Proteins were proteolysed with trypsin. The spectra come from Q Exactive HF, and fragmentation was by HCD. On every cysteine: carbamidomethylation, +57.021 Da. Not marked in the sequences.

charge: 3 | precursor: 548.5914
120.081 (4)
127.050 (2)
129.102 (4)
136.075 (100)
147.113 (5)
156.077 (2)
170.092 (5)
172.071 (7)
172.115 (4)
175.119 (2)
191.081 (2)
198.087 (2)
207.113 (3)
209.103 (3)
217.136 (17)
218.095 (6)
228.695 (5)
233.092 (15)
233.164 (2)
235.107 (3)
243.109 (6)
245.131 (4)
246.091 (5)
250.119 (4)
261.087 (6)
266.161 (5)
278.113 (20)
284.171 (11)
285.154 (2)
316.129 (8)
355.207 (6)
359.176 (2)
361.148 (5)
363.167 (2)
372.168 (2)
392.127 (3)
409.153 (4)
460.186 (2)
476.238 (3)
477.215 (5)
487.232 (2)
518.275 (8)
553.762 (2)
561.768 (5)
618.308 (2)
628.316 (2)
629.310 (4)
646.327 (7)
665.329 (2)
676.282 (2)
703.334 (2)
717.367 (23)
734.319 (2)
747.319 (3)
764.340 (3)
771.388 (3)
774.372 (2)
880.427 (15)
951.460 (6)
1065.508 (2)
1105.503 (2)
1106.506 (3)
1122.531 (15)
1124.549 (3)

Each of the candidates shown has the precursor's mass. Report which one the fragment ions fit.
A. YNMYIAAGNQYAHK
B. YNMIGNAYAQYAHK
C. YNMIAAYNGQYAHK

Pick B, YNMIGNAYAQYAHK. Matching the b and y ions to the spectrum gives 8 for A, 16 for B and 10 for C.

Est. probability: 99%
What each peak is: 136.075 (imm Y), 717.367 (y6), 278.113 (b2), 217.136 (MI-28 internal), 880.427 (y7), 1122.531 (y10), 284.171 (y2), 518.275 (y4), 172.071 (GN internal), 646.327 (y5), 355.207 (y3), 951.460 (y8), 261.087 (b2-17), 218.095 (NM-28 internal), 243.109 (GNA internal), 246.091 (NM internal), 266.161 (y2-18), 561.768 (y10^2), 147.113 (y1), 129.102 (y1-18), 250.119 (a2), 409.153 (b3), 245.131 (MI internal), 629.310 (y5-17), 392.127 (b3-17), 476.238 (y8^2), 207.113 (AY-28 internal), 747.319 (b7-17), 209.103 (AH internal), 235.107 (AY internal), 1106.506 (y10-17+i), 764.340 (b7), 363.167 (YAQ internal), 359.176 (NMI internal), 372.168 (YAH internal), 285.154 (IGN internal), 1105.503 (y10-17), 1065.508 (y9), 676.282 (b6-17), 618.308 (y11^2)